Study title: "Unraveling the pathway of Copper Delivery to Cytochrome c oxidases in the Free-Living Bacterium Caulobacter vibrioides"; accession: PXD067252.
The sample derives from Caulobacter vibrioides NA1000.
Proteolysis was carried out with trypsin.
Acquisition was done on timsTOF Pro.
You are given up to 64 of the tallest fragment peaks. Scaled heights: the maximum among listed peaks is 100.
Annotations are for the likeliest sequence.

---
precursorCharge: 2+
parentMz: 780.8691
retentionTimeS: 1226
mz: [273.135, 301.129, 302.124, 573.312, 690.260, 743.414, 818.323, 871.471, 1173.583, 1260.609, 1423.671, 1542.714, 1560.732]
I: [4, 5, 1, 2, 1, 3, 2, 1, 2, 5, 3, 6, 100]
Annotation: y5 (573.312); y7 (743.414); y8 (871.471); y11 (1173.583); y12 (1260.609); y13 (1423.671); b2 (301.129); b6 (690.260); b7 (818.323); a2 (273.135); parent (1560.732)
Ranked matches:
#1 HYSGNMQGLQQAAR, probability 90%
Error: -1.7 ppm
Explained intensity: 95%
Bond coverage: 6 of 13
Precursor neutral mass: 1559.724 Da